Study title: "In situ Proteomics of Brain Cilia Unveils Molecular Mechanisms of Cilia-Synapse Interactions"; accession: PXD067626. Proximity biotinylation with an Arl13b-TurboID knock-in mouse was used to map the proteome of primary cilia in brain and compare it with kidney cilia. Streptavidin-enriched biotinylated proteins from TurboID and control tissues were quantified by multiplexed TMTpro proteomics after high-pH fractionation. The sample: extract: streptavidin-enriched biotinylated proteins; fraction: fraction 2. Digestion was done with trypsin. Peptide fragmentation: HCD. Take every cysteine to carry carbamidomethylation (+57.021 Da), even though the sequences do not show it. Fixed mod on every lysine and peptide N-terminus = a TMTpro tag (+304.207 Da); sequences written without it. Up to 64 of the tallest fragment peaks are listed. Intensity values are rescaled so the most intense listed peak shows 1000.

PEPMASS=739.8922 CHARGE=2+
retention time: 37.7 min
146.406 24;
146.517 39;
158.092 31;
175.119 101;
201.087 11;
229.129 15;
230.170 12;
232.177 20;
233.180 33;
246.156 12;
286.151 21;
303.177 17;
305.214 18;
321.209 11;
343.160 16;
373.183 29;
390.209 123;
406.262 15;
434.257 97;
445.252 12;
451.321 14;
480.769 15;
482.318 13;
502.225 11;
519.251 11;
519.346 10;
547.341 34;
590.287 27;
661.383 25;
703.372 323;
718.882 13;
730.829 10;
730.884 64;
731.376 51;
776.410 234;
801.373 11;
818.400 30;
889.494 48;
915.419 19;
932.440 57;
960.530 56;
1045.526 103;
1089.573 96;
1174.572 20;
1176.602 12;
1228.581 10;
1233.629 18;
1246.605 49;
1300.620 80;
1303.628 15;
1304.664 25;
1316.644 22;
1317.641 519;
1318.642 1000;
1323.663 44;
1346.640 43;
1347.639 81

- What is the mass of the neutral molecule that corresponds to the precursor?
  1477.770 Da, found by subtracting 1.00728 from the m/z and multiplying the difference by 2.

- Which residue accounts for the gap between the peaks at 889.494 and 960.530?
  A residue mass of 71.037, that of alanine (A), matches the observed gap of 71.036.

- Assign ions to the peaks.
  y1 +R 175.119
y2 +A 246.156
y3 +G 303.177
y4 +S 390.209
y5 +E 519.251
y6 +A 590.287
y7 +L 703.372
y8 +D 818.400
y9 +N 932.440
y10 +I 1045.526
b1 +E 434.257
b2 +I 547.341
b3 +N 661.383
b4 +D 776.410
b5 +L 889.494
b6 +A 960.530
b7 +E 1089.573
b8 +S 1176.602
b9 +G 1233.629
b10 +A 1304.664
y1-NH3 158.092
y2-NH3 229.129
y3-NH3 286.151
y4-NH3 373.183
y5-NH3 502.225
y8-NH3 801.373
y9-NH3 915.419
a1 406.262
a2 519.346
precursor-H2O^2+ 730.884
precursor-NH3^2+ 731.376
int(AE) 201.087
int(IND) 343.160
intact tag 305.214

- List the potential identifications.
  EINDLAESGAR (99%)

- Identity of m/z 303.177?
  m/z 303.177: y3, the last 3 residues (GAR), charge 1+.

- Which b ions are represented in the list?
  b1, b2, b3, b4, b5, b6, b7, b8, b9 and b10.